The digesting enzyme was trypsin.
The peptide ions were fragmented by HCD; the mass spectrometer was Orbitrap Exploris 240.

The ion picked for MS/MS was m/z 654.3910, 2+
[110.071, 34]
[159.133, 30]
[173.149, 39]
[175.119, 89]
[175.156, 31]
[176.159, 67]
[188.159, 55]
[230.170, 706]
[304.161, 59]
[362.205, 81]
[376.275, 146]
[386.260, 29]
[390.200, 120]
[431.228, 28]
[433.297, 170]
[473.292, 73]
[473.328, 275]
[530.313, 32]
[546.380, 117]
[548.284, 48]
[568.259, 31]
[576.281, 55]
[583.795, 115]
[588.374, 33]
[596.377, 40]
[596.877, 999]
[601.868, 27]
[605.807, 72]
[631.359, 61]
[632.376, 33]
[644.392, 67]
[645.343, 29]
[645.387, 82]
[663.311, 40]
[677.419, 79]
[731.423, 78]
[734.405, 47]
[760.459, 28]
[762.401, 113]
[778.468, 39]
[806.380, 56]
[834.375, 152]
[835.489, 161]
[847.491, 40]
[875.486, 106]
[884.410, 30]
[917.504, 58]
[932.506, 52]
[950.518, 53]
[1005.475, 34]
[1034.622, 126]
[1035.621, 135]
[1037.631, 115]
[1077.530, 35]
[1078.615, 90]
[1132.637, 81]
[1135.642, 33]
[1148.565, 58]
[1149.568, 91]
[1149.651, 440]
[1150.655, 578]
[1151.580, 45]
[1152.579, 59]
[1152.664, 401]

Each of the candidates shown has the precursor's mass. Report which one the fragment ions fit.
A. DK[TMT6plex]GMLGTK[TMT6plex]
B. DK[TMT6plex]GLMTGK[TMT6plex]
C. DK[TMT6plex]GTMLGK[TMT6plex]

DK[TMT6plex]GTMLGK[TMT6plex], listed as C. The matched b and y ions number 7 for A, 9 for B and 13 for C.

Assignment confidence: 0.99
Peak assignments:
230.170,intact tag
376.275,y_1
433.297,y_2
473.292,b_2
530.313,b_3
546.380,y_3
596.877,y_7^2+
631.359,b_4
645.387,prec-H2O^2+
677.419,y_4
734.405,a_5
760.459,y_5-H2O
762.401,b_5
778.468,y_5
835.489,y_6
847.491,a_6
875.486,b_6
932.506,b_7